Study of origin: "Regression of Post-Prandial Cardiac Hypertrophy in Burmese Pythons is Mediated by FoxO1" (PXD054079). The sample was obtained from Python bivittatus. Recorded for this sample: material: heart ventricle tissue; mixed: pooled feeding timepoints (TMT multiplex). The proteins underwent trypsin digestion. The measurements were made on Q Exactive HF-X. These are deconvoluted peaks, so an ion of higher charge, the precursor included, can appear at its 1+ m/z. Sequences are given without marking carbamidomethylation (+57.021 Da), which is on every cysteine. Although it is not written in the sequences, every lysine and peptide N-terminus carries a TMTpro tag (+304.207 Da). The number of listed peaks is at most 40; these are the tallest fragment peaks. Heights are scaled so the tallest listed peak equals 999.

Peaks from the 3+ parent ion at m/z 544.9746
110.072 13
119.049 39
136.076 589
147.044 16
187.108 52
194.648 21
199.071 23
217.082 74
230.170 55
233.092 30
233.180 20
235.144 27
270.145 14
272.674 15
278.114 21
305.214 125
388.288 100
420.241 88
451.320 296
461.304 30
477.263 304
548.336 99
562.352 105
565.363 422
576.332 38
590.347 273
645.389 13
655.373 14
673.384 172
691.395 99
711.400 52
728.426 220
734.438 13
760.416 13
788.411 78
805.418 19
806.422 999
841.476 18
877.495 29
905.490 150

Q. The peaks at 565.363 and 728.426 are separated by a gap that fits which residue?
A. Delta = 163.063; match: tyrosine (Y) (residue mass 163.063).

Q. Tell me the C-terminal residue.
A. K, that is, lysine.

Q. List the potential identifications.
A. DGLTDVYNK
Confidence in the match: 0.99

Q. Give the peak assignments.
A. 451.320 is y1 +K, 565.363 is y2 +N, 728.426 is y3 +Y, 420.241 is b1 +D, 477.263 is b2 +G, 590.347 is b3 +L, 691.395 is b4 +T, 806.422 is b5 +D, 905.490 is b6 +V, 548.336 is y2-NH3, 711.400 is y3-NH3, 673.384 is b4-H2O, 788.411 is b5-H2O, 562.352 is a3, 877.495 is a6, 199.071 is internal-TD-H2O, 217.082 is internal-TD, 278.114 is internal-YN, 136.076 is Imm-Y, 305.214 is intact tag